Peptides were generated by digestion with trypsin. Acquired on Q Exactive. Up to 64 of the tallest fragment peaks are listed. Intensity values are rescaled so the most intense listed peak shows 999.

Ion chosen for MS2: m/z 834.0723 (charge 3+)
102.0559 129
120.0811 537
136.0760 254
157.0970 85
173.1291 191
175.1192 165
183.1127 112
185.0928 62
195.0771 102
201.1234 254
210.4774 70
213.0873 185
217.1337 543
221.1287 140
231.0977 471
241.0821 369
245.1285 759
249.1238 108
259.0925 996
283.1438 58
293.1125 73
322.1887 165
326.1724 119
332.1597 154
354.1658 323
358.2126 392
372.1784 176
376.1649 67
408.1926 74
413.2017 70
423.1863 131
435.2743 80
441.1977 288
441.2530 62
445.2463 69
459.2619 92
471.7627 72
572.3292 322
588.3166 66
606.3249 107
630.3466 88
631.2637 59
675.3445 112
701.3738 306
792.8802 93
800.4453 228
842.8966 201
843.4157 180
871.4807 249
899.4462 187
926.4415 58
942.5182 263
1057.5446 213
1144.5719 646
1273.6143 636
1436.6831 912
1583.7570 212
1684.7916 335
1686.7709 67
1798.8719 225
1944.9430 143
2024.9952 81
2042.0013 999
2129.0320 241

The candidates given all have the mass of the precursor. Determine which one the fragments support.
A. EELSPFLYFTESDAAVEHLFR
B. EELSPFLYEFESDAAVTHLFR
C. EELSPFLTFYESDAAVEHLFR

Option C: EELSPFLTFYESDAAVEHLFR.

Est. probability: 99%
Fragment assignments: 102.0559: a1, 120.0811: immonium F, 136.0760: immonium Y, 157.0970: int. SP-CO, 173.1291: int. LS-CO, 175.1192: y1, 183.1127: int. LS-H2O, 185.0928: int. SP, 201.1234: int. LS, 217.1337: int. PF-CO, 221.1287: int. TF-CO, 231.0977: a2, 241.0821: b2-H2O, 245.1285: int. PF, 249.1238: int. TF, 259.0925: b2, 293.1125: int. YE, 322.1887: y2, 332.1597: int. SPF, 354.1658: b3-H2O, 358.2126: int. PFL, 372.1784: b3, 435.2743: y3, 441.1977: b4-H2O, 445.2463: int. LSPF, 459.2619: int. PFLT, 471.7627: y8^2+, 572.3292: y4, 701.3738: y5, 800.4453: y6, 842.8966: y14^2+, 871.4807: y7, 899.4462: y15^2+, 942.5182: y8, 1057.5446: y9, 1144.5719: y10, 1273.6143: y11, 1436.6831: y12, 1583.7570: y13, 1684.7916: y14, 1944.9430: y16, 2024.9952: y17-NH3, 2042.0013: y17, 2129.0320: y18